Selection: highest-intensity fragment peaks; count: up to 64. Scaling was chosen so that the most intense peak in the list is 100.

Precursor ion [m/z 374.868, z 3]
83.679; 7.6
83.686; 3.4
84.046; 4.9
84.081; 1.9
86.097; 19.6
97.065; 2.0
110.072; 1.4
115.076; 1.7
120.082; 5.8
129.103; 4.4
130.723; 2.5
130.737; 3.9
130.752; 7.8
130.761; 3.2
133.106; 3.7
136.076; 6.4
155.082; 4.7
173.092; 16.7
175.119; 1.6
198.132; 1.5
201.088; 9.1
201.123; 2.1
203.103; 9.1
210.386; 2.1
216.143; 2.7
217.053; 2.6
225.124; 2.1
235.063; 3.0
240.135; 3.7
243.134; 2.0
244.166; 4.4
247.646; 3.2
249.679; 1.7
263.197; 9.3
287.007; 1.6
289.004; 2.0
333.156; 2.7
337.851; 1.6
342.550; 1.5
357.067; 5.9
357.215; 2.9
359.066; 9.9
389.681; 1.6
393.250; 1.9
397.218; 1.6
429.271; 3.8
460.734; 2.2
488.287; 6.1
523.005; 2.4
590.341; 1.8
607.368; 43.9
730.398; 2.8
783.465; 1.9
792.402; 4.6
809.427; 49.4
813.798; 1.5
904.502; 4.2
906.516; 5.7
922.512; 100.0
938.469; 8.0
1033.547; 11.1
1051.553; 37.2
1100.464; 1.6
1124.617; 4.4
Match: AELSDYRRL, firm
Calculated monoisotopic mass: 1121.5829 Da
Share of listed intensity explained: 64%
Bonds covered: 4 of 8
Measured neutral mass: 1121.582 Da
Peak annotations: 607.37 y4, 809.43 y6, 922.51 y7, 1051.55 y8, 201.09 b2, 590.34 y4-NH3, 792.40 y6-NH3, 904.50 y7-H2O, 1033.55 y8-H2O, 173.09 a2, 201.12 internal LS, 225.12 internal EL-H2O, 243.13 internal EL, 86.10 imm. L/I, 136.08 imm. Y

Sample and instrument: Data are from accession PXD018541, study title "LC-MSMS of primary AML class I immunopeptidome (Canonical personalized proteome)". The biological material was derived from Homo sapiens. Sample details: material: xenograft tumor from NSG mouse; clinical group: acute myeloid leukemia; extract: MHC class I peptides. Protease digestion: not performed. Note that the instrument was Q Exactive HF.